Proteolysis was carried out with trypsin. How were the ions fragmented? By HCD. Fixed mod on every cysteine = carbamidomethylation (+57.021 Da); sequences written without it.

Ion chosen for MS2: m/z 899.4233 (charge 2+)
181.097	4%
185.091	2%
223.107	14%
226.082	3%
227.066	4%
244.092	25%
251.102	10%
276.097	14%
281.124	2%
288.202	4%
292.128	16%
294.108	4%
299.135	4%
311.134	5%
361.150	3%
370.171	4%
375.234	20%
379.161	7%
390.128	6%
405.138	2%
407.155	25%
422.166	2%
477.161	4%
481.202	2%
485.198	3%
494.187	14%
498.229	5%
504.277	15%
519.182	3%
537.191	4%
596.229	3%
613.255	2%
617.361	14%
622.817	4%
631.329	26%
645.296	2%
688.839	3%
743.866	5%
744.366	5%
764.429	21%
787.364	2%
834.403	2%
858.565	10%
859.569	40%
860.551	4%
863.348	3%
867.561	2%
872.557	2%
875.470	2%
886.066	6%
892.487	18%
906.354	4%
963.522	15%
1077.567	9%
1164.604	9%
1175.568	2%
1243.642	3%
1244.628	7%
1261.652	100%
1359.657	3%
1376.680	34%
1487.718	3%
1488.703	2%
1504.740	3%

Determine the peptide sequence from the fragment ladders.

The precursor appears at m/z 899.4233 with charge 2+; its neutral mass is 1796.832 Da.

In the y series, reading runs from the C-terminus and begins at water plus a proton (19.018):
y2 288.202: +269.184 = a gap that may be L/I + R (this step gives no order)
y3 375.234: +87.032 = S
y4 504.277: +129.043 = E
y5 617.361: +113.084 = L/I
y6 764.429: +147.068 = F
y7 892.487: +128.058 = Q
y8 963.522: +71.035 = A
y9 1077.567: +114.045 = N
y10 1164.604: +87.037 = S
y11 1261.652: +97.048 = P
y12 1376.680: +115.028 = D
y13 1504.740: +128.060 = Q
Taking the last y ion from MH+ leaves 293.10 = a stretch that the mass alone does not identify

The b ladder begins at 1.007 (a proton) and is read from the N-terminus:
b? 294.108: +293.101 = a stretch that the mass alone does not identify
b? 422.166: +128.058 = Q
b? 537.191: +115.025 = D
b? 906.354: +369.163 = a stretch that the mass alone does not identify

These singly charged ions give only part of the sequence: <gap 293.101>QDPSNAQFLES<gap 269.184>. Mass does not tell L from I, so L stands for either.

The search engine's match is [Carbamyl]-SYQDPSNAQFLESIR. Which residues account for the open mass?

[Carbamyl]-SY accounts for the 293.101 gap (calc. 293.101).
IR accounts for the 269.184 gap (calc. 269.185).
Whole peptide: calculated 1796.833 Da, measured 1796.832.

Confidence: very high, 99%
Ions assigned: 185.091 [internal PS], 244.092 [internal QD], 276.097 [b2-18], 281.124 [internal PSN-18], 288.202 [y2], 292.128 [internal YQ], 294.108 [b2], 299.135 [internal PSN], 370.171 [internal PSNA], 375.234 [y3], 405.138 [b3-17], 407.155 [internal YQD], 422.166 [b3], 498.229 [internal PSNAQ], 504.277 [y4], 519.182 [b4-18], 537.191 [b4], 617.361 [y5], 622.817 [y11-17(2+)], 631.329 [y11(2+)], 645.296 [internal PSNAQF], 688.839 [y12(2+)], 743.866 [y13-18(2+)], 744.366 [y13-17(2+)], 764.429 [y6], 834.403 [y14(2+)], 892.487 [y7], 906.354 [b8], 963.522 [y8], 1077.567 [y9], 1164.604 [y10], 1243.642 [y11-18], 1244.628 [y11-17], 1261.652 [y11], 1359.657 [y12-17], 1376.680 [y12], 1487.718 [y13-17], 1504.740 [y13]